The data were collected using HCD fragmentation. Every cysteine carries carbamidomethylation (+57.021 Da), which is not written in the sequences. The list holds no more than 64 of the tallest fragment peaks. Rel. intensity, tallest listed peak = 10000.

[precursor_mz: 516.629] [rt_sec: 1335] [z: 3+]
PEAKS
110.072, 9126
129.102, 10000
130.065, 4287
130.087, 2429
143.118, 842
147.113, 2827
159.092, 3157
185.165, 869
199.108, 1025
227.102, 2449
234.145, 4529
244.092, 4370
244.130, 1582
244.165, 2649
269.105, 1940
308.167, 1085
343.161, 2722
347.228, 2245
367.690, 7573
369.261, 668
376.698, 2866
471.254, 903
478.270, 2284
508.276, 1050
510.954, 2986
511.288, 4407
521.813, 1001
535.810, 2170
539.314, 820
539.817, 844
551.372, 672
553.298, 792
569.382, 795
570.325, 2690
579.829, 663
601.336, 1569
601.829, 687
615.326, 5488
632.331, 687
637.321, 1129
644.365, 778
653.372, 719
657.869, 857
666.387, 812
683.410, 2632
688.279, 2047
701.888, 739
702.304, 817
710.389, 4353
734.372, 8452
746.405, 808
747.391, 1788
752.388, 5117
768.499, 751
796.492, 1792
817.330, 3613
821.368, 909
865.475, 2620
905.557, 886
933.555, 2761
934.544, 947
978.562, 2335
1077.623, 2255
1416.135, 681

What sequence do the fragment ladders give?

The precursor is at m/z 516.629, its charge is 3+, and its neutral mass is 1546.865 Da.

y series read C-terminus first; origin at water plus a proton (19.018):
y1 147.113: +128.095 = K
y2 234.145: +87.032 = S
y3 347.228: +113.083 = L/I
y4 478.270: +131.042 = M
y5 615.326: +137.056 = H
y6 752.388: +137.062 = H
y7 865.475: +113.087 = L/I
y8 978.562: +113.087 = L/I
y9 1077.623: +99.061 = V
The whole peptide (MH+) lies 470.25 above the last y ion, matching a stretch of undetermined residues

b ions, from the N-terminus, starting at a proton (1.007):
b2 244.130: +243.123 = a gap (could be D + K, or R + S, in either order)
b4 471.254: +227.124 = a gap (could be A + R, or L/I + N, or Q + V, in either order)
b5 570.325: +99.071 = V
b6 683.410: +113.085 = L/I
b7 796.492: +113.082 = L/I
b8 933.555: +137.063 = H

What the steps support is {243.123}{227.124}VLLHHMLSK; they leave the rest open. L = Leu or Ile.

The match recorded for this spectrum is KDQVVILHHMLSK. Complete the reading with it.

KD accounts for the 243.123 gap (calc. 243.122).
QV accounts for the 227.124 gap (calc. 227.127).
Whole peptide: calculated 1546.865 Da, measured 1546.865.

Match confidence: very strong
Ion assignments:
H immonium: 110.072
y1-18: 129.102
y1-17: 130.087
y1: 147.113
b2-17: 227.102
y2: 234.145
internal-DQ: 244.092
b2: 244.130
internal-HM: 269.105
y5^2: 308.167
internal-DQV: 343.161
y3: 347.228
y6-18^2: 367.690
y6^2: 376.698
b4: 471.254
y4: 478.270
p-17^3: 510.954
p-17^3 13C: 511.288
b9^2: 535.810
y9^2: 539.314
y9^2 13C: 539.817
b5-17: 553.298
b5: 570.325
b10^2: 601.336
y5: 615.326
y11-17^2: 644.365
b11^2: 657.869
b6-17: 666.387
b6: 683.410
y12-17^2: 701.888
y12^2: 710.389
y6-18: 734.372
y6: 752.388
a7: 768.499
b7: 796.492
y7: 865.475
a8: 905.557
b8: 933.555
y8: 978.562
y9: 1077.623